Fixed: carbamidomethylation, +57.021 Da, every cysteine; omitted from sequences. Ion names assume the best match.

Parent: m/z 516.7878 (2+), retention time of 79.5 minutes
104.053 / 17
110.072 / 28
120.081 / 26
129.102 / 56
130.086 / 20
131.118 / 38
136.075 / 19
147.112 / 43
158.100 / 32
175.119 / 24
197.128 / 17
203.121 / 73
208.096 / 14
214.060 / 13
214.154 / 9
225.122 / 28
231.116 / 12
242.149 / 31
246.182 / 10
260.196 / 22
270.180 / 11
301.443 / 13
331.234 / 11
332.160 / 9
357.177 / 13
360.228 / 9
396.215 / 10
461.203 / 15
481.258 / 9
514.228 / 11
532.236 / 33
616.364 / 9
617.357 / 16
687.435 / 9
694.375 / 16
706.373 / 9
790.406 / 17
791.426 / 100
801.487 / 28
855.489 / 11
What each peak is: 147.112 is y1, 260.196 is y2, 331.234 is y3, 694.375 is y6, 791.426 is y7, 396.215 is y7²⁺, 242.149 is b2, 129.102 is y1-H2O, 130.086 is y1-NH3, 225.122 is b2-NH3, 214.154 is a2, 332.160 is PSF internal, 461.203 is PSFE internal, 532.236 is PSFEA internal, 120.081 is imm. F
What it could be: {"LQPSFEALK": "99%"}
Modified residues: none | Calculated mass: 1031.5651 Da | Explained intensity: 48% | Neutral mass: 1031.561 Da | Order taken from the database: L1-Q2, S4-E6

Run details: Organism(s): Sus scrofa domesticus. Proteolysis: trypsin. The instrument was Q Exactive HF, and the fragmentation method was HCD.